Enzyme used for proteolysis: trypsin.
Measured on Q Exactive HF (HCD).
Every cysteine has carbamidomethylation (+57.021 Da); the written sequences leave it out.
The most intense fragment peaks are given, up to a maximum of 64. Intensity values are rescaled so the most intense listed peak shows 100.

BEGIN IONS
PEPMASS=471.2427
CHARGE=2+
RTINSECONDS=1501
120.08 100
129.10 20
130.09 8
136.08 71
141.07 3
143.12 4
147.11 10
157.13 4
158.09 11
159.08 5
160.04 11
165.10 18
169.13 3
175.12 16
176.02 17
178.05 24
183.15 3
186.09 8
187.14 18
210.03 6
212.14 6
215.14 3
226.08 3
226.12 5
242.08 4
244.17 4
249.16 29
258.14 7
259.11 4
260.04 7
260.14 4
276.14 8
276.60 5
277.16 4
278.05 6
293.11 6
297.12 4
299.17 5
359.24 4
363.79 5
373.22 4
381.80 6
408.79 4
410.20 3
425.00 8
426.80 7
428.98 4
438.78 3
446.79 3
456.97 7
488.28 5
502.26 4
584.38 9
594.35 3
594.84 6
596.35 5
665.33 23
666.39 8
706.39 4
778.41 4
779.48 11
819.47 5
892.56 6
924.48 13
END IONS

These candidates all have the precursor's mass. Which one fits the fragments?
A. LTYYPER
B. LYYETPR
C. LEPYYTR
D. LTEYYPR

Pick B, LYYETPR.

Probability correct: 95%
Matched peaks:
175.12	y(1)
373.22	y(3)
502.26	y(4)
665.33	y(5)
277.16	b(2)
158.09	y(1)-17
249.16	a(2)
136.08	immonium Y